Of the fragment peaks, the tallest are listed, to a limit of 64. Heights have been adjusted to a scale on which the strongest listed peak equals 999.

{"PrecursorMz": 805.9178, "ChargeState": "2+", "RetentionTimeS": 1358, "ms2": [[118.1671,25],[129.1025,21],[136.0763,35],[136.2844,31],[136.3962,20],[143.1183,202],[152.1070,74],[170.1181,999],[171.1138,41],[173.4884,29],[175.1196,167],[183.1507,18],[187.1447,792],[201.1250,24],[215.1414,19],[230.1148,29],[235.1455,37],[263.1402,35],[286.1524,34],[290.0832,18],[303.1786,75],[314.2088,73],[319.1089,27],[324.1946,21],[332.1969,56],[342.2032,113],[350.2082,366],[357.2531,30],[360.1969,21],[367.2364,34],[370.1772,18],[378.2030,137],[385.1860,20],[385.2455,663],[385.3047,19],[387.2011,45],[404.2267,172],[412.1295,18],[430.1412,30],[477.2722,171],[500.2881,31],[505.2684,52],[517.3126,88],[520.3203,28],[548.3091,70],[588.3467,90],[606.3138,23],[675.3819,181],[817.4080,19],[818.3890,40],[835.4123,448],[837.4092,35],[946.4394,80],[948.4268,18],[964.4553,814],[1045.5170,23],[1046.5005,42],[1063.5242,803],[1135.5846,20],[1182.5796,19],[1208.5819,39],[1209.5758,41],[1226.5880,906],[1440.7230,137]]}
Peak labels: 175.12 = y1+ +R; 303.18 = y2+ +Q; 404.23 = y3+ +T; 517.31 = y4+ +L; 588.35 = y5+ +A; 675.38 = y6+ +S; 835.41 = y7+ +C[+57.0215]; 964.46 = y8+ +E; 1063.52 = y9+ +V; 1226.59 = y10+ +Y; 1440.72 = y11+ +K[+86.0368]; 171.11 = b2+ +AV; 385.25 = b3+ +K[+86.0368]; 548.31 = b4+ +Y; 286.15 = y2-NH3+; 387.20 = y3-NH3+; 500.29 = y4-NH3+; 817.41 = y7-H2O+; 818.39 = y7-NH3+; 946.44 = y8-H2O+; 1045.52 = y9-H2O+; 1046.50 = y9-NH3+; 1208.58 = y10-H2O+; 367.24 = b3-H2O+; 143.12 = a2+; 357.25 = a3+; 187.14 = internal LT-CO; 215.14 = internal LT; 230.11 = internal TQ; 235.15 = internal YV-CO; 263.14 = internal YV; 290.08 = internal EC[+57.0215]; 314.21 = internal VK[+86.0368]; 319.11 = internal C[+57.0215]SA; 350.21 = internal K[+86.0368]Y-CO; 378.20 = internal K[+86.0368]Y; 477.27 = internal VK[+86.0368]Y; 606.31 = internal K[+86.0368]YVE; 136.08 = immonium Y; 1209.58 = y10-H2O+ isotope
Call: AVK[+86.0368]YVEC[+57.0215]SALTQR (very likely, 90%)
Modifications: hydroxyisobutyrylation on K3 and carbamidomethylation on C7
Formula: C69H115N19O23S
Monoisotopic mass: 1609.8134 Da
Precursor error: +4.7 ppm
Explained intensity: 80%
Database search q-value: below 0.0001
Source protein: Isoform 1 of Cell division control protein 42 homolog (Cdc42, P60766-1)
Neutral mass: 1609.821 Da
Stretches of unproven order: A1-V2

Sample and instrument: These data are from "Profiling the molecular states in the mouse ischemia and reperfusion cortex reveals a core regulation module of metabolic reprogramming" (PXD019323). Species of origin: Mus musculus. enzyme=trypsin. The measurements used Q Exactive Plus as the mass spectrometer and HCD for fragmentation.